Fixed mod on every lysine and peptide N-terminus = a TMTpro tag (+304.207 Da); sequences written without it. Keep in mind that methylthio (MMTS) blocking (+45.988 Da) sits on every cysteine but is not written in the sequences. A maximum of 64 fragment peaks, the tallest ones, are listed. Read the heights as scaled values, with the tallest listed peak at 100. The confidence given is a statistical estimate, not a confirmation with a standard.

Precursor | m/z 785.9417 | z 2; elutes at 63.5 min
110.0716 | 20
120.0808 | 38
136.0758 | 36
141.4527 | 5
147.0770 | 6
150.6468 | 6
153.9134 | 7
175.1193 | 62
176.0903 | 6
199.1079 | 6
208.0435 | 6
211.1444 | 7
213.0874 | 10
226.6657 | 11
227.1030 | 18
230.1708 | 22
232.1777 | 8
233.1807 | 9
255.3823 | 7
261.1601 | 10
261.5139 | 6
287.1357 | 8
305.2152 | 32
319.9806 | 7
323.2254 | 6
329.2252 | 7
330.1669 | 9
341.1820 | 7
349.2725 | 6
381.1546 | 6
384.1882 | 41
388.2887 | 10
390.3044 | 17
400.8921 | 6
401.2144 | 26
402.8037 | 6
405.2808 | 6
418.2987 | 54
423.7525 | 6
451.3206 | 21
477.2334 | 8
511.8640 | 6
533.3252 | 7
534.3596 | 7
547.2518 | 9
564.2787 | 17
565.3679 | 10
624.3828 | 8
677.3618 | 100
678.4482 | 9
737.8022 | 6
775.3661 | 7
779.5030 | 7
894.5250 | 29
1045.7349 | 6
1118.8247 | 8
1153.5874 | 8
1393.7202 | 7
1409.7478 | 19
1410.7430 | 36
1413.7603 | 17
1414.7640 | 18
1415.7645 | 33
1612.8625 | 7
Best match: LFLTDLYPER
Est. probability: 99%
Mods: only the fixed ones; Calculated mass: 1569.8727 Da; Precursor mass error: -2.5 ppm; Cleavages seen: 8 of 9; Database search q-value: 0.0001; Source protein: Septin-2 (SEPTIN2, Q15019); Location: 57-66; Neutral mass: 1569.869 Da; Cleavage: one end was not made by the enzyme
Fragment matches:
  175.12 y1
  401.21 y3
  564.28 y4
  677.36 y5
  1153.59 y9
  418.30 b1
  565.37 b2
  678.45 b3
  779.50 b4
  894.53 b5
  287.14 y2-NH3
  384.19 y3-NH3
  547.25 y4-NH3
  775.37 y6-NH3
  390.30 a1
  199.11 int(PE-CO)
  227.10 int(PE)
  261.16 int(FL)
  330.17 int(LTD)
  477.23 int(FLTD)
  120.08 imm(F)
  136.08 imm(Y)
  305.22 intact tag

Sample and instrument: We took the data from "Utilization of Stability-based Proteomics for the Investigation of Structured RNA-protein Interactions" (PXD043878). The sample derives from Homo sapiens. The protease used was trypsin. Fragment spectra were generated by HCD and measured on Orbitrap Exploris 480.